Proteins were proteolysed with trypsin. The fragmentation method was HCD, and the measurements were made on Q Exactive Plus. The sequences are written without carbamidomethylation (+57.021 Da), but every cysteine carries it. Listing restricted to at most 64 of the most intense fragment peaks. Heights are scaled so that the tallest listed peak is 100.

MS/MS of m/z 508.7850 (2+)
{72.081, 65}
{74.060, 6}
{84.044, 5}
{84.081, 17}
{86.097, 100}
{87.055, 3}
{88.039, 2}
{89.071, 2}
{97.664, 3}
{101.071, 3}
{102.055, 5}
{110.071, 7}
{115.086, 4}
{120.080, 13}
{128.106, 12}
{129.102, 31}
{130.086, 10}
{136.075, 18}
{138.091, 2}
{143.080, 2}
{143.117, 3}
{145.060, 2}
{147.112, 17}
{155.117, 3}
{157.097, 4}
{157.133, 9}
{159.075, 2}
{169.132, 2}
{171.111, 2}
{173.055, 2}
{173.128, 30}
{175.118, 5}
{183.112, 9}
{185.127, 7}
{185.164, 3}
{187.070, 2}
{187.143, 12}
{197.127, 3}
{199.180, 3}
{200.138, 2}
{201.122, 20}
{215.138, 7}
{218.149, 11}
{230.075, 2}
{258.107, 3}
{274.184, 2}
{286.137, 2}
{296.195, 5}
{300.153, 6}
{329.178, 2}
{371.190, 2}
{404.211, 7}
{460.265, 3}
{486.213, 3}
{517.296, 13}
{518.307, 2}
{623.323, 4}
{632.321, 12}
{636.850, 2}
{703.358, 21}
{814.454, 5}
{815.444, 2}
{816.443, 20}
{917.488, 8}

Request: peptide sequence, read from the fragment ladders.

In neutral form, the 2+ precursor at m/z 508.7850 has a mass of 1015.555 Da.

y series read C-terminus first; origin at water plus a proton (19.018):
y1 147.112: +128.094 = K
y2 218.149: +71.037 = A
y ion 404.211: +186.062 = possibly W, or A + D, or E + G
y ion 517.296: +113.085 = L/I
y ion 632.321: +115.025 = D
y ion 703.358: +71.037 = A
y ion 816.443: +113.085 = L/I
y ion 917.488: +101.045 = T
Interval from the last y ion to the full peptide (MH+): 99.07 = V

These steps get as far as VTLADL[186.062 Da]AK, leaving the gaps open. L stands for leucine or isoleucine, which have the same mass.

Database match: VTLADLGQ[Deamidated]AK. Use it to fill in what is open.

- GQ[Deamidated]: calculated 186.064, observed 186.062
Peptide mass: 1015.555 Da (calculated).

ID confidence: confident
Peaks accounted for: 72.081 = immonium V, 74.060 = immonium T, 84.081 = immonium K-NH3, 86.097 = immonium L/I, 88.039 = immonium D, 129.102 = y1-H2O, 130.086 = y1-NH3, 143.117 = int. LG-CO, 147.112 = y1, 157.133 = int. LA-CO, 159.075 = int. AD-CO, 171.111 = int. LG, 173.128 = a2, 183.112 = b2-H2O, 185.127 = int. LA, 187.070 = int. AD, 187.143 = int. TL-CO, 197.127 = int. TL-H2O, 200.138 = y2-H2O, 201.122 = b2, 215.138 = int. TL, 218.149 = y2, 258.107 = int. GQ[Deamidated]A, 286.137 = int. DLG, 296.195 = b3-H2O, 300.153 = int. LAD, 329.178 = y3-H2O, 371.190 = int. LGQ[Deamidated]A, 404.211 = y4, 517.296 = y5, 632.321 = y6, 703.358 = y7, 816.443 = y8, 917.488 = y9